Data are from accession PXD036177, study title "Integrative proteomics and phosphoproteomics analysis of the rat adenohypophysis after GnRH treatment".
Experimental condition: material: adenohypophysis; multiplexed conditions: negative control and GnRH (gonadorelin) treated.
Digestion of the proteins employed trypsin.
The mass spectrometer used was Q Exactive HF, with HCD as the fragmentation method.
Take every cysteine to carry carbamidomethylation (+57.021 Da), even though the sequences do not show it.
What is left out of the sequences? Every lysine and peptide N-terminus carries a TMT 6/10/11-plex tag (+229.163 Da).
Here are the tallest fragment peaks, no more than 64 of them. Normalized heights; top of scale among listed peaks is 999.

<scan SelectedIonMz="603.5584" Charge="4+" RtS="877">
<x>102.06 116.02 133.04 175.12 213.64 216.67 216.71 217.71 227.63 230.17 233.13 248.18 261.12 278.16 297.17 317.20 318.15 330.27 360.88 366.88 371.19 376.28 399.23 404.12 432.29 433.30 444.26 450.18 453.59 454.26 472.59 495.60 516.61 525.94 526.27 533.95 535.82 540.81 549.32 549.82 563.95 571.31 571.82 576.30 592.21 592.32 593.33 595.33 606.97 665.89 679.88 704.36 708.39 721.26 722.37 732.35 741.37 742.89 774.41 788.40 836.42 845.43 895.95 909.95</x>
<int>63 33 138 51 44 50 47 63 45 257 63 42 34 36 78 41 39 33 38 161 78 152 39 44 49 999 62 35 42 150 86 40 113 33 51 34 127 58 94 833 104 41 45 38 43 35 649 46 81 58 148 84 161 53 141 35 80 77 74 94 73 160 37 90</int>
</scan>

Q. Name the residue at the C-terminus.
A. Lysine, K.

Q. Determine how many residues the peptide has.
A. Length: 15 residues.

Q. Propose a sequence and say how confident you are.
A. SHTGEKPYGCNECGK
Conf.: 0.99

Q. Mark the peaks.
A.
102.06 imm E
133.04 imm C(cam)
227.63 b2^2
230.17 tag ion
233.13 PY-CO internal
261.12 PY internal
278.16 b3^2
297.17 y3^2
317.20 b1
318.15 PYG internal
366.88 b6^3
371.19 b5^2
376.28 y1
399.23 b7^3
404.12 CNE internal
433.30 y2
453.59 b8^3
454.26 b2
472.59 b9^3
525.94 b10^3
526.27 b10^3 M+1
540.81 b6-H2O^2
549.82 b6^2
563.95 b11^3
576.30 y3-NH3
593.33 y3
606.97 b12^3
679.88 b8^2
704.36 y4-H2O
708.39 b9^2
721.26 PYGCNE internal
722.37 y4
741.37 b5
788.40 b10^2
836.42 y5
845.43 b11^2
909.95 b12^2

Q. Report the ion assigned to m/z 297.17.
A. m/z 297.17 is due to y3^2, that is, the last 3 residues (CGK), charge 2+.